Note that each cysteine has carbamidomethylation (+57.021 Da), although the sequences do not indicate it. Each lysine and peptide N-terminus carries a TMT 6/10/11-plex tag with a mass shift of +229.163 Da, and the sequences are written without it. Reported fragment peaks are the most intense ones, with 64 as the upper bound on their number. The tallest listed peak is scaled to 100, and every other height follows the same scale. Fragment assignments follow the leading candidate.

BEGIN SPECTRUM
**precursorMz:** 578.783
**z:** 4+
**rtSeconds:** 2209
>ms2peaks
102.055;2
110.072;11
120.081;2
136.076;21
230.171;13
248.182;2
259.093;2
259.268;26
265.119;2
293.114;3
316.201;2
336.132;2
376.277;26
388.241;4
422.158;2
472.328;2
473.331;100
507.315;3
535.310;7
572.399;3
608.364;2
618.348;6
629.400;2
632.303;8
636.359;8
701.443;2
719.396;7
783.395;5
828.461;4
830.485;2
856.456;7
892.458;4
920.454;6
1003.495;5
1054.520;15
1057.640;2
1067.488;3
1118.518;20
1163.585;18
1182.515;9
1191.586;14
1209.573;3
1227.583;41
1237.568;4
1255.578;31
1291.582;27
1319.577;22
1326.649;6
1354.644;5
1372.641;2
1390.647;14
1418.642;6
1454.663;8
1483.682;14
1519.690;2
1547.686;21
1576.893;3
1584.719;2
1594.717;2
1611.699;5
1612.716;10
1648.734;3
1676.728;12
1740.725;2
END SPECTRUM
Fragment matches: 376.277 -> y1; 473.331 -> y2; 572.399 -> y3; 701.443 -> y4; 830.485 -> y5; 388.241 -> b2; 535.310 -> b3; 636.359 -> b4; 783.395 -> b5; 920.454 -> b6; 1067.488 -> b7; 1182.515 -> b8; 1319.577 -> b9; 1740.725 -> b12; 618.348 -> b4-H2O; 719.396 -> b5-CH4SO; 856.456 -> b6-CH4SO; 1003.495 -> b7-CH4SO; 1118.518 -> b8-CH4SO; 1255.578 -> b9-CH4SO; 1418.642 -> b10-CH4SO; 1547.686 -> b11-CH4SO; 1676.728 -> b12-CH4SO; 507.315 -> a3; 608.364 -> a4; 892.458 -> a6; 1291.582 -> a9; 259.093 -> internal EE; 265.119 -> internal YE-CO; 293.114 -> internal YE; 422.158 -> internal YEE; 102.055 -> Imm-E; 110.072 -> Imm-H; 120.081 -> Imm-F; 136.076 -> Imm-Y; 230.171 -> cleaved tag
What it could be:
  GTFTM(ox)HM(ox)DHYEEVPK (confident)
Modified residues: oxidation on M5 and oxidation on M7
Calculated mass: 2311.1019 Da
Intensity explained: 65%
Bond coverage: 13 of 14
Source protein: Elongation factor G (fusA, P80868)
Taxon: Bacillus subtilis

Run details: The sample was taken from Bacillus subtilis PY79. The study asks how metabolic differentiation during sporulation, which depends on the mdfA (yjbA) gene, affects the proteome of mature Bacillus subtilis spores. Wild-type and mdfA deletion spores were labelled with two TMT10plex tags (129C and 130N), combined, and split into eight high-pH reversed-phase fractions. Conditions of this sample: strain: PY79; material: mature spores; extract: high pH reversed-phase peptide fraction; fraction: 3. Proteins were cut into peptides with trypsin. Run on Orbitrap Fusion.